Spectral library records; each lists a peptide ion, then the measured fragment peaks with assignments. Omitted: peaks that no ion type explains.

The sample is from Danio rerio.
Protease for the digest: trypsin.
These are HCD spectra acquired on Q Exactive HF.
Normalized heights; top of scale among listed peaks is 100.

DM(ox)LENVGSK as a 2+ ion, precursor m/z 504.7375
147.11 , 20 y1
199.07 , 33 b2-CH4SO
263.07 , 64 b2
291.17 , 40 y3
472.73 , 20 parent-CH4SO++
633.32 , 65 y6
746.40 , 100 y7
862.37 , 16 b8
Certainty: fairly high, 95%

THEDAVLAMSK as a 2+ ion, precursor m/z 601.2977
147.11 , 40 y1
234.15 , 23 y2
239.11 , 100 b2
365.19 , 17 y3
368.16 , 23 b3
550.78 , 59 y10++
592.79 , 18 parent-NH3++
766.38 , 22 b7
834.44 , 20 y8
963.49 , 69 y9
Certainty: high, 99%

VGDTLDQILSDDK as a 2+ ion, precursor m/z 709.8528
147.11 , 21 y1
262.14 , 34 y2
272.13 , 29 b3
464.20 , 65 y4
577.28 , 54 y5
690.37 , 32 y6
933.44 , 100 y8
1046.54 , 42 y9
1319.64 , 23 y12
Certainty: high, 99%